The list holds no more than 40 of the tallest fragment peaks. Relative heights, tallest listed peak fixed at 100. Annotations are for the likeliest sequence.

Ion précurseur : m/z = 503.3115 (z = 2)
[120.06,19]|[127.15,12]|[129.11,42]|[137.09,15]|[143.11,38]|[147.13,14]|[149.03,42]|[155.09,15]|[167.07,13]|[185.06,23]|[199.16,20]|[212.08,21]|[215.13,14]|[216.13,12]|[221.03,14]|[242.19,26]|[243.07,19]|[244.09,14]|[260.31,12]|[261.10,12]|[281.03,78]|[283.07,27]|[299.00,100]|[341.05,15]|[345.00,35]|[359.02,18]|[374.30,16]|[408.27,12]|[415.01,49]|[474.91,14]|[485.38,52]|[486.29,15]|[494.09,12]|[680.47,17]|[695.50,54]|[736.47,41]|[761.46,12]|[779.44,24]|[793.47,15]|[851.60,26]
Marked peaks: [(242.19, "y2 +SK[Label:13C(6)15N(2)]"), (695.50, "y7"), (851.60, "y9 +GV"), (474.91, "y10(2+) +P"), (212.08, "b3 +GPG"), (137.09, "b2-H2O"), (127.15, "a2"), (155.09, "b2 or y1")]
Putative peptide: GPGVGLLGISK[Label:13C(6)15N(2)] - 75%

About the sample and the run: The sample is from Homo sapiens. Recorded for this sample: strain: HEK293 Flp-In T-REx; material: whole cell lysate; medium: SILAC DMEM high glucose with 10% dialyzed FBS; time: 72 h after siRNA transfection; silac mix: TRABD siRNA versus non-targeting siRNA. Digest: trypsin. Spectra from Orbitrap Ascend, fragmentation method HCD. Low-resolution MS/MS; allow 0.5 m/z on fragment masses.